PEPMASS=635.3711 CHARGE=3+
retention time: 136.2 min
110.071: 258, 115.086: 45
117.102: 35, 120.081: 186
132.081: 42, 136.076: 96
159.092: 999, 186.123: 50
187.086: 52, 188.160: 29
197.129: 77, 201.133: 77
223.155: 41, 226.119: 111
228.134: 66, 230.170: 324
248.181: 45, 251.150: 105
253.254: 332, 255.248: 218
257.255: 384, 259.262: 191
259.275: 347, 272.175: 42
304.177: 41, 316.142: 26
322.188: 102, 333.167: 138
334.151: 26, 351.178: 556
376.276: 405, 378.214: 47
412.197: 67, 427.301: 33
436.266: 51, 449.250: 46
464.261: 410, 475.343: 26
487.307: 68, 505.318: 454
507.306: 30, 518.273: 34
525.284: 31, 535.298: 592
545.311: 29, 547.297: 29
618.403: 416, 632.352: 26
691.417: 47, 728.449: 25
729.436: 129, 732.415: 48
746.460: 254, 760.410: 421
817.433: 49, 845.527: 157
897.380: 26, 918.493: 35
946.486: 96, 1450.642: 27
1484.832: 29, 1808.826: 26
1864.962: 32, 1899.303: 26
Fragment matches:
imm. H 110.071
imm. W 159.092
a2 186.123
internal HL-CO 223.155
internal PQ 226.119
internal VQ 228.134
tag ion 230.170
internal HL 251.150
internal HLA 322.188
b3-H2O 333.167
b3-NH3 334.151
b3 351.178
y1 376.276
internal PQW 412.197
a4 436.266
b4 464.261
y2-H2O 487.307
y2 505.318
a5 507.306
b5-NH3 518.273
internal PQWL 525.284
b5 535.298
y3 618.403
b6 632.352
y4-H2O 728.449
y4-NH3 729.436
a7 732.415
y4 746.460
b7 760.410
y5 845.527
a8 918.493
b8 946.486
Proposed sequence: NVHLAPQWLVQLEK[TMT6plex]
Probability: 99%
Formula: C86[13C]4H143N22[15N]O22
Monoisotopic mass: 1903.0883 Da
Neutral mass: 1903.091 Da

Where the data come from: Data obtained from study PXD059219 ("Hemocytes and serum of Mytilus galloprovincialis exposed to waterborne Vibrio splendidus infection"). Biological source: Mytilus galloprovincialis. Experimental condition: run type: fraction series; material: hemocytes; tmt mix: 5 control and 5 Vibrio splendidus infected pools; fraction: high pH fraction 6. Protease for the digest: trypsin. Instrument of acquisition: LTQ Orbitrap Elite.